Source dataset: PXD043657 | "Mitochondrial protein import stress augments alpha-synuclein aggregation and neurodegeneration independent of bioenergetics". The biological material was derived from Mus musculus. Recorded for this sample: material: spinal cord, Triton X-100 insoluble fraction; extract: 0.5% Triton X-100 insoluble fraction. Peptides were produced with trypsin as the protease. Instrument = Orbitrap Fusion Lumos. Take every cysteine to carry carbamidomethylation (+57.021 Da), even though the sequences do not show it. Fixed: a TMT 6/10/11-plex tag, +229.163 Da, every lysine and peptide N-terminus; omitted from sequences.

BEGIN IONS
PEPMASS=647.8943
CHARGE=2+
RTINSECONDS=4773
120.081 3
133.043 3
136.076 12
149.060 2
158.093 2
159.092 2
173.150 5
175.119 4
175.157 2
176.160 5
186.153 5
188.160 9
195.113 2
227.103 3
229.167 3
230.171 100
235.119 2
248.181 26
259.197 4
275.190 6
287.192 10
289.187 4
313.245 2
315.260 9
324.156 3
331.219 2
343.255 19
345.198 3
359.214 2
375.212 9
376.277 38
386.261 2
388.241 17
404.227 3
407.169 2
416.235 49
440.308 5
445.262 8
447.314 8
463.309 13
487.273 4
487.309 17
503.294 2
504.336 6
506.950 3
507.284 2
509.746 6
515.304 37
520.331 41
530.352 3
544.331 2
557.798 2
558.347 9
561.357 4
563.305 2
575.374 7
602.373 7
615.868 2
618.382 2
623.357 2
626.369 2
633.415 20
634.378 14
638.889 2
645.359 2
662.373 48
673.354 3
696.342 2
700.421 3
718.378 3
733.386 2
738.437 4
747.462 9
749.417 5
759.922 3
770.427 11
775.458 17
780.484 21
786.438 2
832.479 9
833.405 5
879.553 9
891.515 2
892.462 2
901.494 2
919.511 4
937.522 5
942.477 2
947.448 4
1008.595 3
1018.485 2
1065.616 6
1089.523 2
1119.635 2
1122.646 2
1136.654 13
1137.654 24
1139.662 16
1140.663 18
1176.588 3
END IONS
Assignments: 376.277 y1+ +K, 463.309 y2+ +S, 520.331 y3+ +G, 633.415 y4+ +I, 780.484 y5+ +F, 879.553 y6+ +V, 1008.595 y7+ +E, 287.192 b1+ +G, 416.235 b2+ +E, 515.304 b3+ +V, 662.373 b4+ +F, 775.458 b5+ +I, 832.479 b6+ +G, 919.511 b7+ +S, 901.494 b7-H2O+, 259.197 a1+, 388.241 a2+, 487.309 a3+, 634.378 a4+, 747.462 a5+, 891.515 a7+, 638.889 parent-H2O++, 120.081 imm(F), 230.171 cleaved tag
First choice: GEVFIGSK (99%)
Formula: C54[13C]8H101N11[15N]2O16 | Intensity explained: 56% | Backbone bonds with an ion: 7 of 7 | Taxon: Mus musculus | Neutral mass: 1293.774 Da | Order not fixed by the main ion series: none
Probably mixed in: FADLTDAASR (2+), giving 175.119 y1+, 404.227 y4+, 563.305 b3+, 733.386 y7+, 892.462 b6+